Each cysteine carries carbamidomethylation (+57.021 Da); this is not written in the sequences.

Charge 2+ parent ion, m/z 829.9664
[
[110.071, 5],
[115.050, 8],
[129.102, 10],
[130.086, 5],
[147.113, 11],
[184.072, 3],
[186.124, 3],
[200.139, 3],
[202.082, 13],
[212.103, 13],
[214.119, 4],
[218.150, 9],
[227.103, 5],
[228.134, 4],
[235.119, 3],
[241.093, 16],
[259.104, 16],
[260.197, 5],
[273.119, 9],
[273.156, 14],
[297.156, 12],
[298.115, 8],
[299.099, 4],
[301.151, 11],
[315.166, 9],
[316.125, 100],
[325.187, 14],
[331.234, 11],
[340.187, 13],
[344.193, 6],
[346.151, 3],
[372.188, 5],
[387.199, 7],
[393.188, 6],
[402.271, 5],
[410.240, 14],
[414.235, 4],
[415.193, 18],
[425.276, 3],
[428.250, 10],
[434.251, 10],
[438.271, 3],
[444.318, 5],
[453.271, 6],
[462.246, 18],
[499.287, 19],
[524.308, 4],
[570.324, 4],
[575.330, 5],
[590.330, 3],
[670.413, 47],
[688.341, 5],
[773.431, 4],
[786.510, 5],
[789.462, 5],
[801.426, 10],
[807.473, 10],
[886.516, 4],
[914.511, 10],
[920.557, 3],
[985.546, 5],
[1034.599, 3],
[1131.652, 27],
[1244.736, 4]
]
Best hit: (carb)-ASGGVLPNIHPELLAK - firm, 99%
Mods: carbamylation on the N-terminus
Formula: C74H123N21O22
Intensity explained: 71%
Order taken from the database: P11-E12
What each peak is: {"110.07": "immonium H", "115.05": "b1", "129.10": "y1-H2O", "130.09": "y1-NH3", "147.11": "y1", "184.07": "b2-H2O", "200.14": "y2-H2O", "202.08": "b2", "212.10": "int. PN", "214.12": "int. GGV", "218.15": "y2", "227.10": "int. PE", "228.13": "int. NI", "235.12": "int. HP", "241.09": "b3-H2O", "259.10": "b3", "298.12": "b4-H2O", "301.15": "int. SGGV", "316.13": "b4", "325.19": "int. LPN", "331.23": "y3", "340.19": "int. PEL", "387.20": "a5", "415.19": "b5", "438.27": "int. LPNI", "444.32": "y4", "453.27": "int. PELL", "462.25": "int. PNIH", "524.31": "int. PELLA", "670.41": "y6", "688.34": "int. PNIHPE", "789.46": "y7-H2O", "807.47": "y7", "920.56": "y8", "1034.60": "y9", "1131.65": "y10", "1244.74": "y11"}

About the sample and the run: The sample comes from Homo sapiens. Sample details: clinical group: histologically normal; time: adult; material: CD4+ T cells; extract: basic reversed-phase peptide fractionation; method: basic reversed-phase fractionation, LTQ Orbitrap Velos; fraction: 17. For these spectra the fragmentation method was HCD.